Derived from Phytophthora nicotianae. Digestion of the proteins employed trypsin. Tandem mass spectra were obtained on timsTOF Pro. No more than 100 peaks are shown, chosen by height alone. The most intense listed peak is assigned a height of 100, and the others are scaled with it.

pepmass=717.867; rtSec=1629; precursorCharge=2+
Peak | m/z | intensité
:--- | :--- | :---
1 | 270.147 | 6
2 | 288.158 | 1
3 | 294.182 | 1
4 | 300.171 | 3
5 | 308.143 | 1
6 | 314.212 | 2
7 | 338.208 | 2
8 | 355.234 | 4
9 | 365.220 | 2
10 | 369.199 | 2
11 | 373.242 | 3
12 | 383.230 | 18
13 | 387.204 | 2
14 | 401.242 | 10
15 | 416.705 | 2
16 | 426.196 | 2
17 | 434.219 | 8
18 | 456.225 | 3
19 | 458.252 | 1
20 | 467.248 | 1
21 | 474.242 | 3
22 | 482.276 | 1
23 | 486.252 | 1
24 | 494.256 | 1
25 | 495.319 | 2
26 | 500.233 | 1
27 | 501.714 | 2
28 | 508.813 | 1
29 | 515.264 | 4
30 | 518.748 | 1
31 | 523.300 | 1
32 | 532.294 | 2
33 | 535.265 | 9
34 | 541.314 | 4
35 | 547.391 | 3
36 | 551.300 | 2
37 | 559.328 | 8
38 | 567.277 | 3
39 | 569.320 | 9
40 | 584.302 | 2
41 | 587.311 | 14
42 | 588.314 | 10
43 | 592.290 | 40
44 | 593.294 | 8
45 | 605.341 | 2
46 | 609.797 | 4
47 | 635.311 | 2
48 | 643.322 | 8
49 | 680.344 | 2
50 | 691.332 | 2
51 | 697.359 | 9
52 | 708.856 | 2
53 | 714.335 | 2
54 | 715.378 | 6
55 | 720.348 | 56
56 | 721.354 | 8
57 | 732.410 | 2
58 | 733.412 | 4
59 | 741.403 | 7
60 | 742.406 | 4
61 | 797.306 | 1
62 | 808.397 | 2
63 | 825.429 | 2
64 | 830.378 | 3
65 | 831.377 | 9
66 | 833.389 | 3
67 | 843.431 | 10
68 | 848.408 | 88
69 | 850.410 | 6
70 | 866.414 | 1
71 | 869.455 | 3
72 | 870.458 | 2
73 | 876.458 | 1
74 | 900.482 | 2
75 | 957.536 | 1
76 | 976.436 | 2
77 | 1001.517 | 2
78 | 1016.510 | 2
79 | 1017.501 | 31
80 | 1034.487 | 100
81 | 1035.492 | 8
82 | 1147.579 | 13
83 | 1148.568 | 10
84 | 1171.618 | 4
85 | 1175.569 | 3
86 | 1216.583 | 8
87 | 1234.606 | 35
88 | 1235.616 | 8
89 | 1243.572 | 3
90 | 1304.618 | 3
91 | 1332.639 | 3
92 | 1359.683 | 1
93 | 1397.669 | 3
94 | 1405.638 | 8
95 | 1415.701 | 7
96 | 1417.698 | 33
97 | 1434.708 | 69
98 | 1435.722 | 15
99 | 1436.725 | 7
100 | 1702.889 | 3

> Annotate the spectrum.
434.219 [y3 +C[Carbamidomethyl]VR]; 535.265 [y4 +T]; 592.290 [y5 +G]; 720.348 [y6 +Q]; 848.408 [y7 +Q]; 1034.487 [y8 +W]; 1147.579 [y9 +L]; 1234.606 [y10 +S]; 288.158 [b3 +SLS]; 401.242 [b4 +L]; 587.311 [b5 +W]; 715.378 [b6 +Q]; 843.431 [b7 +Q]; 1001.517 [b9 +GT]; 831.377 [y7-NH3]; 1216.583 [y10-H2O]; 270.147 [b3-H2O]; 383.230 [b4-H2O]; 569.320 [b5-H2O]; 697.359 [b6-H2O]; 825.429 [b7-H2O]; 1243.572 [b11-NH3]; 559.328 [a5]; 708.856 [precursor-H2O(2+)]; 300.171 [int. LW]; 387.204 [int. SLW]; 515.264 [int. SLWQ]; 588.314 [b5+i]; 593.294 [y5+i]; 721.354 [y6+i]; 1035.492 [y8+i]; 1235.616 [y10+i]

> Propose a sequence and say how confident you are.
SLSLWQQGTC[Carbamidomethyl]VR
Conf.: 0.99

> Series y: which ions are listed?
y3, y4, y5, y6, y7, y8, y9 and y10.

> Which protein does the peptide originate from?
Uncharacterized protein (AM588_10011086, A0A0W8DT20), residues 127 to 138 (other genes whose proteins hold it: 13).